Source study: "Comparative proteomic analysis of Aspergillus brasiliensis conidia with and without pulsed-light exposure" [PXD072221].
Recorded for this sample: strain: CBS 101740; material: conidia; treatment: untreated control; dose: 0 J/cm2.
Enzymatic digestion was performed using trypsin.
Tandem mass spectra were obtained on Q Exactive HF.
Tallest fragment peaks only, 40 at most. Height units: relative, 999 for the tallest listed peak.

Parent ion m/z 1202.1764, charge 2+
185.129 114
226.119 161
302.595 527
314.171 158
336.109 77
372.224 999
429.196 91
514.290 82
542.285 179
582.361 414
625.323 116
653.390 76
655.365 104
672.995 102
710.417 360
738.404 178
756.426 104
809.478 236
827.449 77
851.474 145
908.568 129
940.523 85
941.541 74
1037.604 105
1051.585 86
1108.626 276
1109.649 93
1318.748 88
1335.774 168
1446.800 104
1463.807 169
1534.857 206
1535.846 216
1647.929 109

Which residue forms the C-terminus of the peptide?
That is lysine (K).

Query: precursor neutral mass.
2402.338 Da, from (m/z − 1.00728) × 2.

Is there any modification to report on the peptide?
None to report.

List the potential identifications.
LAEIDLTLAQQVAEVVGAPIPQK (prob. 0.99)

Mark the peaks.
y3 at 372.22 | y5 at 582.36 | y7 at 710.42 | y11 at 1108.63 | y8 at 809.48 | y15 at 1534.86 | b5 at 542.29 | b7-18 at 738.40 | y14 at 1463.81 | y13 at 1335.77 | PQ internal at 226.12 | b3 at 314.17 | b8-18 at 851.47 | y9 at 908.57 | b2 at 185.13 | y16 at 1647.93 | y10 at 1037.60 | y14-17 at 1446.80 | b6 at 655.37 | b7 at 756.43 | AEID internal at 429.20 | y13-17 at 1318.75 | b10-17 at 1051.59 | b9 at 940.52 | a5 at 514.29 | y6 at 653.39